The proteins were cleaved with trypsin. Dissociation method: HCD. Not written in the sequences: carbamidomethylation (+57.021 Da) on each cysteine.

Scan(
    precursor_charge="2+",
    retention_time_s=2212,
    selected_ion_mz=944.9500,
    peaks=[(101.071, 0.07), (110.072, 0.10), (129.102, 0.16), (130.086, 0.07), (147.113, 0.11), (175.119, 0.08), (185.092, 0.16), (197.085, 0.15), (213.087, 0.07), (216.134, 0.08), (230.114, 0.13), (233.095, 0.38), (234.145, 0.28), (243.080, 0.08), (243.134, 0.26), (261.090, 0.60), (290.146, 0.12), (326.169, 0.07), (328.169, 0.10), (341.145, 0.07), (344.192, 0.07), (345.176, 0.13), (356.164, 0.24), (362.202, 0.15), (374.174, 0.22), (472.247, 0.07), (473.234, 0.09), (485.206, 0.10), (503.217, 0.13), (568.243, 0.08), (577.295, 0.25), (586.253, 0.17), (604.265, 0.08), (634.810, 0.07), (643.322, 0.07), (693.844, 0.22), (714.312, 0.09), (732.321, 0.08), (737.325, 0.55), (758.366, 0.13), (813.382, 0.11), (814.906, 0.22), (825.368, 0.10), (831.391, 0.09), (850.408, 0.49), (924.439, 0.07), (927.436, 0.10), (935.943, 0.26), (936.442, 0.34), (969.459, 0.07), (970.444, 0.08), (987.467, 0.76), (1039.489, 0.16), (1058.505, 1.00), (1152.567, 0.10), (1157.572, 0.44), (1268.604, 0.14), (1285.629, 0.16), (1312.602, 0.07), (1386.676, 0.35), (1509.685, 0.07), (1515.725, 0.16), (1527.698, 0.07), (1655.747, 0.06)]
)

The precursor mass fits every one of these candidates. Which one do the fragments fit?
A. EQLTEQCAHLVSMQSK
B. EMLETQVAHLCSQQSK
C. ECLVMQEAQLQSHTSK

B, peptide EMLETQVAHLCSQQSK.

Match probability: 0.99
Marked peaks: 101.071 imm. Q, 110.072 imm. H, 129.102 y1-H2O+, 130.086 y1-NH3+, 147.113 y1+, 216.134 y2-H2O+, 230.114 internal TQ, 233.095 a2+, 234.145 y2+, 243.080 b2-H2O+, 243.134 internal LE, 261.090 b2+, 344.192 y3-H2O+, 345.176 y3-NH3+, 356.164 b3-H2O+, 362.202 y3+, 374.174 b3+, 472.247 y4-H2O+, 473.234 y4-NH3+, 485.206 b4-H2O+, 503.217 b4+, 577.295 y5+, 586.253 b5-H2O+, 604.265 b5+, 634.810 y11-NH3++, 643.322 y11++, 693.844 y12++, 714.312 b6-H2O+, 732.321 b6+, 737.325 y6+, 758.366 y13++, 813.382 b7-H2O+, 814.906 y14++, 831.391 b7+, 850.408 y7+, 935.943 parent-H2O++, 936.442 parent-NH3++, 969.459 y8-H2O+, 970.444 y8-NH3+, 987.467 y8+, 1039.489 b9+, 1058.505 y9+, 1152.567 b10+, 1157.572 y10+, 1268.604 y11-NH3+, 1285.629 y11+, 1312.602 b11+, 1386.676 y12+, 1509.685 b13-H2O+, 1515.725 y13+, 1527.698 b13+, 1655.747 b14+